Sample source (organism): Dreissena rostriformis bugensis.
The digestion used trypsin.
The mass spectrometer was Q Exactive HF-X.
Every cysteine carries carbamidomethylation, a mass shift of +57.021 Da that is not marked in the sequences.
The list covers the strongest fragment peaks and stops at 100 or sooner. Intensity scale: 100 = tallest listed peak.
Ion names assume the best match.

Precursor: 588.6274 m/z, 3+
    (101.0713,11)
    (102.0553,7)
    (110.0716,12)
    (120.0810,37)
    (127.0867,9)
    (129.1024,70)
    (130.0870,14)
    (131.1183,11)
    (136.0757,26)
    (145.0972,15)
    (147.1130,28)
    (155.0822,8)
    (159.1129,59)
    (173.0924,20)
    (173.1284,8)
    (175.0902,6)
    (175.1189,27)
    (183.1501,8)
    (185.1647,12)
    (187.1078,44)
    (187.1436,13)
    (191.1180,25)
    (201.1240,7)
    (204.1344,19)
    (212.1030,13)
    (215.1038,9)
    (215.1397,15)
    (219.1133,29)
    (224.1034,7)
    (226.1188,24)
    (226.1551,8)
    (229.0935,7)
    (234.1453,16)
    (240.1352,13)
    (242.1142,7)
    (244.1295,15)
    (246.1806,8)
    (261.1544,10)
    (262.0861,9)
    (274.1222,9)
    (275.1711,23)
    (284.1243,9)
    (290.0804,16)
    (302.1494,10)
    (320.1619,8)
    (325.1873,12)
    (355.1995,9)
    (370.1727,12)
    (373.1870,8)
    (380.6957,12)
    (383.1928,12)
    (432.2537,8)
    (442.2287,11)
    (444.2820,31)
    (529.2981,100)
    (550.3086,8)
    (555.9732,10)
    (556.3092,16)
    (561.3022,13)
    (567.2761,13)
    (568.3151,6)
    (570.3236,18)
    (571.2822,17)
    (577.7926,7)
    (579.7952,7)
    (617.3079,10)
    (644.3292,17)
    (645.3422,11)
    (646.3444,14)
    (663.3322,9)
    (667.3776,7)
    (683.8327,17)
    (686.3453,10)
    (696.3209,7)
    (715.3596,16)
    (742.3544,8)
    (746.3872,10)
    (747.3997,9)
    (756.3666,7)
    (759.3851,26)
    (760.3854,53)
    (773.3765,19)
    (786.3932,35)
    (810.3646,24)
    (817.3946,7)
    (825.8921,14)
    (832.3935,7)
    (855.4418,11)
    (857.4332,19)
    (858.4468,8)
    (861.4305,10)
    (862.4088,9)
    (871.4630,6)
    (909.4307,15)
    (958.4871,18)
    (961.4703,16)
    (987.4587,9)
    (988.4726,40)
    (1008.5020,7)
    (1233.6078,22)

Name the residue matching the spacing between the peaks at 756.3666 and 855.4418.
Observed difference: 99.0752. Matching residue: valine (V). Residue mass: 99.0684.

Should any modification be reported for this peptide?
No, there is none to report.

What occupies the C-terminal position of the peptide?
Lysine (K)

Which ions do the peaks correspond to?
y1-18 129.1024
y2-17 187.1078
y1 147.1130
imm Y 136.0757
y7 810.3646
y3 275.1711
y11 1233.6078
y2 204.1344
y8 909.4307
y14^2+ 825.8921
y1-17 130.0870
y5 567.2761
b6-17^2+ 370.1727
imm Q 101.0713
b7 855.4418
y11^2+ 617.3079
b2 274.1222
y6 696.3209
imm E 102.0553
y9 1008.5020
b6 756.3666

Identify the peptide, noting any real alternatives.
  ICEKPQVVNEYEAGK, 0.99